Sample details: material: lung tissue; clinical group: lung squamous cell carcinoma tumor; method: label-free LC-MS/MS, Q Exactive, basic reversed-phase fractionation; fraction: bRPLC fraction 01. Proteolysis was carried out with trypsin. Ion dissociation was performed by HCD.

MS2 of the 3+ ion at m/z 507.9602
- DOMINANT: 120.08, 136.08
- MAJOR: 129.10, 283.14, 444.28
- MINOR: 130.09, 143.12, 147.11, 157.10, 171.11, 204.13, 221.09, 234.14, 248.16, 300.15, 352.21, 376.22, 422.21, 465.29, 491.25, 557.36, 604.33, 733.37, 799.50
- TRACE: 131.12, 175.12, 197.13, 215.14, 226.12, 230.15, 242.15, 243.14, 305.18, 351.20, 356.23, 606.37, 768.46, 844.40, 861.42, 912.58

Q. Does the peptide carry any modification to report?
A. Modifications to report: none.

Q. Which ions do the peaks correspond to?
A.
120.08  imm(F)
129.10  y1-H2O+
130.09  y1-NH3+
136.08  imm(Y)
143.12  internal GL-CO
147.11  y1+
171.11  internal GL
197.13  internal PV
221.09  internal YG
230.15  y2-H2O+
243.14  internal NK
248.16  y2+
283.14  a2+
300.15  internal GLE
356.23  internal INK
444.28  y4+
557.36  y5+
606.37  y11++
799.50  y7+
912.58  y8+

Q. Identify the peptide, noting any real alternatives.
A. FYGLEINKLPVTK (prob. 99%)

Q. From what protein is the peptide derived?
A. Macrophage metalloelastase (MMP12, P39900), residues 40 to 52.